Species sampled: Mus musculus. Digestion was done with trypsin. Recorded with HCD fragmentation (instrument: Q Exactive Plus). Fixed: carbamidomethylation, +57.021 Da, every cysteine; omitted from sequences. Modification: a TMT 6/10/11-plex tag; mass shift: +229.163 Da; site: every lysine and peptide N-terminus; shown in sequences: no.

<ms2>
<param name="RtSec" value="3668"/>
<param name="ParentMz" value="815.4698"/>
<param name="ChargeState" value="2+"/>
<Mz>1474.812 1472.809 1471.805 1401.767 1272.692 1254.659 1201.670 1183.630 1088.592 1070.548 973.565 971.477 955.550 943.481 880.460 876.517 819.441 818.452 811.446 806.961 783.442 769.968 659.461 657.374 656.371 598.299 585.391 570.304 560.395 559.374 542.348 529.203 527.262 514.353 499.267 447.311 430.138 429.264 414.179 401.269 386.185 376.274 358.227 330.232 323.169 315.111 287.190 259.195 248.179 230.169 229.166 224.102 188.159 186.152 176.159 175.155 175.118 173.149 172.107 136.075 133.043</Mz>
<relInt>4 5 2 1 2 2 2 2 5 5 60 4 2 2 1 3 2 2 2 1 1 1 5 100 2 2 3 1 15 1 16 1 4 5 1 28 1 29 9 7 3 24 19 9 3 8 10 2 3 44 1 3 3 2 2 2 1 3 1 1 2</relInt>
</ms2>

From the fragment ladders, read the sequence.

The precursor appears at m/z 815.4698 with charge 2+; its neutral mass is 1628.925 Da.

The y-ion series, read from the C-terminus, with a start of 19.018 (water plus a proton):
y1 376.274: +357.256 = K(+229.16)
y2 447.311: +71.037 = A
y3 560.395: +113.084 = L/I
y4 659.461: +99.066 = V
y6 876.517: +217.056 = a gap consistent with C(+57.02) + G
y7 973.565: +97.048 = P
y8 1088.592: +115.027 = D
y9 1201.670: +113.078 = L/I
Last y -> MH+ (whole peptide): 428.26 = a gap consistent with A + Q, after taking off the terminal +229.16

b series, N-terminal residue first, counted from a proton (1.007):
b1 287.190: +286.183 = G with the terminal +229.16
b2 358.227: +71.037 = A
b3 429.264: +71.037 = A
b4 542.348: +113.084 = L/I
b5 657.374: +115.026 = D
b7 811.446: +154.072 = a gap consistent with G + P
b8 971.477: +160.031 = C(+57.02)
b9 1070.548: +99.071 = V
b10 1183.630: +113.082 = L/I
b11 1254.659: +71.029 = A
Last b -> MH+ - H2O (whole peptide): 357.26 = K(+229.16)

From b 811.446, y 876.517 and the neutral mass: 57.02 = G

matched_peptide = GAALDPGCVIAK; calculated_mass = 1628.933 Da. The ladders do not distinguish L from I.

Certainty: 99%
Matched peaks: imm C(cam) = 133.043 | whole tag = 230.169 | a1 = 259.195 | b1 = 287.190 | PGC internal = 315.111 | a2 = 330.232 | b2 = 358.227 | y1 = 376.274 | a3 = 401.269 | PGCV internal = 414.179 | b3 = 429.264 | DPGC internal = 430.138 | y2 = 447.311 | a4 = 514.353 | PGCVI internal = 527.262 | b4 = 542.348 | y3 = 560.395 | PGCVIA internal = 598.299 | b5 = 657.374 | y4 = 659.461 | prec-NH3++ = 806.961 | b7 = 811.446 | y6 = 876.517 | a8 = 943.481 | b8 = 971.477 | y7 = 973.565 | b9 = 1070.548 | y8 = 1088.592 | b10 = 1183.630 | y9 = 1201.670 | b11 = 1254.659